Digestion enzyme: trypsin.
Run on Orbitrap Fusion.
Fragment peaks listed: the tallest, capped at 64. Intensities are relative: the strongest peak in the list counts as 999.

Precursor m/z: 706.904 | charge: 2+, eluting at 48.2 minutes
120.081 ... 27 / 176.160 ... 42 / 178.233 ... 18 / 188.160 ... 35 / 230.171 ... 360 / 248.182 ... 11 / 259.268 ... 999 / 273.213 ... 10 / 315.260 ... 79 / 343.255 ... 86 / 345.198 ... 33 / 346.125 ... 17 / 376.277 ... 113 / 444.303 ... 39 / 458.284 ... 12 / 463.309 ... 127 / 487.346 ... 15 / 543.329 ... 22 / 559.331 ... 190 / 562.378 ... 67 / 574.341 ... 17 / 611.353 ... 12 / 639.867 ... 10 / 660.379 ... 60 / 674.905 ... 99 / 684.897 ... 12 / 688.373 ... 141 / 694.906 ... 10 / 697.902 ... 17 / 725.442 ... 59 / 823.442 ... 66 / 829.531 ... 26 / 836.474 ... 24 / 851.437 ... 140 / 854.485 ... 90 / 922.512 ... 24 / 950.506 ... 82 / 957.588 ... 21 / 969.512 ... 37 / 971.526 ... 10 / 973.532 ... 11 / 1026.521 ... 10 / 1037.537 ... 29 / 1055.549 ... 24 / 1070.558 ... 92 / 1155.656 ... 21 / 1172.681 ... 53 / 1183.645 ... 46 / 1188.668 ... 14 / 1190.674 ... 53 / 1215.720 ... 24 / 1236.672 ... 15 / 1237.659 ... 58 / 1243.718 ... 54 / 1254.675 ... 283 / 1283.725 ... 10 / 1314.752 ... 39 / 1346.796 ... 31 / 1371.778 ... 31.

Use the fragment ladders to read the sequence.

From precursor m/z 706.904 and charge 2+, the neutral mass comes to 1411.793 Da.

y ladder, starting at 19.018 for water plus a proton, read from the C-terminus:
y1 376.277: +357.259 = K(+229.16)
y2 463.309: +87.032 = S
y3 562.378: +99.069 = V
y4 725.442: +163.064 = Y
y5 854.485: +129.043 = E
y6 969.512: +115.027 = D
y7 1070.558: +101.046 = T
Final y -> MH+: 342.24 = L/I with the terminal +229.16

Starting from a proton (1.007), the b series reads from the N-terminus:
b1 343.255: +342.248 = L/I with the terminal +229.16
b2 444.303: +101.048 = T
b3 559.331: +115.028 = D
b4 688.373: +129.042 = E
b5 851.437: +163.064 = Y
b6 950.506: +99.069 = V
b7 1037.537: +87.031 = S
From the final b ion to the full peptide (MH+, water subtracted): 357.25 = K(+229.16)

Peptide: [TMT6plex]-LTDEYVSK[TMT6plex] | calculated mass: 1411.796 Da. These steps cannot tell L from I.

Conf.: very high, 99%
Ions assigned: 230.171: whole tag, 315.260: a1+, 343.255: b1+, 346.125: TDE internal, 376.277: y1+, 444.303: b2+, 463.309: y2+, 559.331: b3+, 562.378: y3+, 660.379: a4+, 688.373: b4+, 697.902: p-H2O++, 725.442: y4+, 823.442: a5+, 836.474: y5-H2O+, 851.437: b5+, 854.485: y5+, 922.512: a6+, 950.506: b6+, 969.512: y6+, 1037.537: b7+, 1070.558: y7+